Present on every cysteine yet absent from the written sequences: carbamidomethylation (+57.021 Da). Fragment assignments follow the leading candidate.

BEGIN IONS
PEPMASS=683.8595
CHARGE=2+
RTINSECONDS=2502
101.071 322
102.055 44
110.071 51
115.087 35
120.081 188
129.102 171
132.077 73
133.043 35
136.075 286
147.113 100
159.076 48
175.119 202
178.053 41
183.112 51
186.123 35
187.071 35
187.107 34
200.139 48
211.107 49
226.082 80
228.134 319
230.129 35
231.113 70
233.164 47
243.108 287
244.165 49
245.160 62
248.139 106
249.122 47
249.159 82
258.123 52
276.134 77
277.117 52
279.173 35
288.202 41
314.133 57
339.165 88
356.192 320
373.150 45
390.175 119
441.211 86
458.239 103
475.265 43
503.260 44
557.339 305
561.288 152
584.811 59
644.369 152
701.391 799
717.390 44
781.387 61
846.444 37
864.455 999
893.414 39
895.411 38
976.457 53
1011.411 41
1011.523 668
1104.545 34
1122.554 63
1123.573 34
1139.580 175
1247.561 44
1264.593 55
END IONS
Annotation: [(101.071, "Q immonium"), (120.081, "F immonium"), (136.075, "Y immonium"), (175.119, "y1"), (200.139, "a2"), (211.107, "b2-NH3"), (228.134, "b2"), (243.108, "internal-NQ"), (248.139, "internal-QF-CO"), (276.134, "internal-QF"), (288.202, "y2"), (339.165, "b3-NH3"), (356.192, "b3"), (390.175, "internal-NQF"), (475.265, "a4"), (503.260, "b4"), (557.339, "y5"), (561.288, "y10-H2O^2+"), (644.369, "y6"), (701.391, "y7"), (846.444, "y8-H2O"), (864.455, "y8"), (1011.523, "y9"), (1122.554, "y10-NH3"), (1139.580, "y10")]
Possible peptides:
- INQFYGSPTAIR, probability 0.99
Mods: none | Formula: C62H95N17O18 | Calculated monoisotopic mass: 1365.7041 Da | Matched intensity: 73% | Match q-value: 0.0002 | From protein: Acetyl-coenzyme A synthetase (LOC116287700, A0A6P8H1G6) | Residues: 366-377

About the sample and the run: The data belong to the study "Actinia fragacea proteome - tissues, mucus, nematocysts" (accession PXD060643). Material from Actinia fragacea was analysed. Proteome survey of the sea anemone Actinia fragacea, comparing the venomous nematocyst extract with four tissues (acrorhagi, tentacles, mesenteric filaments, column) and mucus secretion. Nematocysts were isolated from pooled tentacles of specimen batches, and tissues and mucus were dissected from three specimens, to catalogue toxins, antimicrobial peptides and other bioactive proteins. Experimental condition: material: nematocysts; extract: SDT buffer protein extract, trypsin digest. Digestion enzyme: trypsin. Instrument used: Q Exactive HF.